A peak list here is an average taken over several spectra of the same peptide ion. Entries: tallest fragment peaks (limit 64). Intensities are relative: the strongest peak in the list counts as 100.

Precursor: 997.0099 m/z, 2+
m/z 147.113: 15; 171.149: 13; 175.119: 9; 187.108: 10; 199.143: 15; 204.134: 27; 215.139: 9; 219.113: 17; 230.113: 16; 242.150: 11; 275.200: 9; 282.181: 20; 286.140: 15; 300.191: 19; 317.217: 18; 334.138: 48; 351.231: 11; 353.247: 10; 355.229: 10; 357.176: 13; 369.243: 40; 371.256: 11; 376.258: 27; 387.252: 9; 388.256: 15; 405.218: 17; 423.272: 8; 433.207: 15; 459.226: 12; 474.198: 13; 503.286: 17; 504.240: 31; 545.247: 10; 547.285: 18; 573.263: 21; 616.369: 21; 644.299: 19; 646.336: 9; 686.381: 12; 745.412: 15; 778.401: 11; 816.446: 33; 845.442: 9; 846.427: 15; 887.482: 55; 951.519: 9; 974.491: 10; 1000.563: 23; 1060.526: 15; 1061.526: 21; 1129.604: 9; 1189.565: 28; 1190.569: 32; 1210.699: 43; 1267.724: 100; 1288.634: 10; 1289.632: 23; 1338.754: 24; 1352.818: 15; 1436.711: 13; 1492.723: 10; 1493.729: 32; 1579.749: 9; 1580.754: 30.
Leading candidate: VVTLSGFVESQAQ[Deamidated]AEEAVK
Posterior probability: 0.70
Not ruled out: VVTLSGFVESQ[Deamidated]AQAEEAVK, probability 0.25
Protein match: Osmotically-inducible protein Y (osmY, P0AFH8)
Location: 86-104
Protein's organism: Escherichia coli
Peak assignments, assuming the first: 147.113 is y1; 171.149 is a2; 199.143 is b2; 282.181 is b3-H2O; 300.191 is b3; 317.217 is y3; 405.218 is int LSGF; 433.207 is int GFVE; 646.336 is y6; 686.381 is b7-H2O; 846.427 is y8; 974.491 is y9; 1061.526 is y10; 1129.604 is b11-H2O; 1190.569 is y11; 1289.632 is y12; 1436.711 is y13; 1493.729 is y14; 1580.754 is y15

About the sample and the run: Taxon: Escherichia coli. How were the ions fragmented? By HCD.